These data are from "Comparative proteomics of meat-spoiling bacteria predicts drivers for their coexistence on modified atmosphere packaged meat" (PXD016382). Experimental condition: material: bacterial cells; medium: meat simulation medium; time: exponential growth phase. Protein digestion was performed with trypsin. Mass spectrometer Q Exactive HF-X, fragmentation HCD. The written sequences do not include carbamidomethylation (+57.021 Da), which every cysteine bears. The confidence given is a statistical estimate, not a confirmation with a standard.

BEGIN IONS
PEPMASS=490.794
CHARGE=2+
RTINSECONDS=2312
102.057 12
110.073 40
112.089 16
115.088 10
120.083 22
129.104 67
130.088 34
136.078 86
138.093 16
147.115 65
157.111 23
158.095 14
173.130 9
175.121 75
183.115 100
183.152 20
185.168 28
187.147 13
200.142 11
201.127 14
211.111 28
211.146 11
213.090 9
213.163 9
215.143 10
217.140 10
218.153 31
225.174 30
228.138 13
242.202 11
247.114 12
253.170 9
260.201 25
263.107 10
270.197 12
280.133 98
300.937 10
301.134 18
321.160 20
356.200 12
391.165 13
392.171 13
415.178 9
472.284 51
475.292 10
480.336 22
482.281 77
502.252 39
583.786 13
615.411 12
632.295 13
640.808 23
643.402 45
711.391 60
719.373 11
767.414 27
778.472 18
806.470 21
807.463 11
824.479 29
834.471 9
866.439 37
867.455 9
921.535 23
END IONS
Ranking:
1) RLPIYYR, 0.50
2) RLPLYYR, 0.50
Precursor neutral mass: 979.573 Da
Interpreted peaks, assuming the first:
136.078 imm(Y)
482.281 prec-NH3 2+
175.121 y1
711.391 y5
643.402 b5
824.479 y6
157.111 y1-H2O
480.336 b4
806.470 b6
321.160 y2-NH3
778.472 a6
112.089 imm(R-NH3)
158.095 y1-NH3
270.197 b2
356.200 y5 2+
615.411 a5
242.202 a2
253.170 b2-NH3